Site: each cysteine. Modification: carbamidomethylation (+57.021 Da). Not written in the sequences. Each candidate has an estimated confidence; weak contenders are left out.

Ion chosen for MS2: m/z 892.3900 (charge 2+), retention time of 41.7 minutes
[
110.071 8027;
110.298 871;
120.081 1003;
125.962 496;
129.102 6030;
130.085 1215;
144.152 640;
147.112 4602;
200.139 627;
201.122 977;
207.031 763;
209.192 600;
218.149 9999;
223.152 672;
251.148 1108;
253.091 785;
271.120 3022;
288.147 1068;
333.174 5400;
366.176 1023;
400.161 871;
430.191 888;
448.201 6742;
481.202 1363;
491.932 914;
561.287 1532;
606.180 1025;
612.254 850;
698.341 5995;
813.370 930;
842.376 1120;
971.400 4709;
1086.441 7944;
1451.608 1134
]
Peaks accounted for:
147.11 y1
218.15 y2
333.17 y3
448.20 y4
561.29 y5
698.34 y6
813.37 y7
288.15 b2
842.38 b6
971.40 b7
1086.44 b8
612.25 b9++
1451.61 b11
129.10 y1-H2O
130.09 y1-NH3
200.14 y2-H2O
201.12 y2-NH3
430.19 y4-H2O
271.12 b2-NH3
400.16 b3-NH3
223.15 int HI-CO
251.15 int HI
253.09 int DH
366.18 int DHI
481.20 int DHID
110.07 imm H
120.08 imm F
Potential peptides:
1. MREMFFEDHIDDAK (confidence 0.99)
Modifications: none | Elemental formula: C77H114N20O25S2 | Calculated monoisotopic mass: 1782.7705 Da | Cleavages seen: 9 of 13 | From protein: CCR4-NOT transcription complex subunit 7 (CNOT7, Q9UIV1) | Species: Homo sapiens | Neutral mass: 1782.765 Da | Order not fixed by the main ion series: M1-R2, E3-F6

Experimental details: Species: Homo sapiens. Peptides were produced with trypsin as the protease. MS2 fragmentation method: HCD.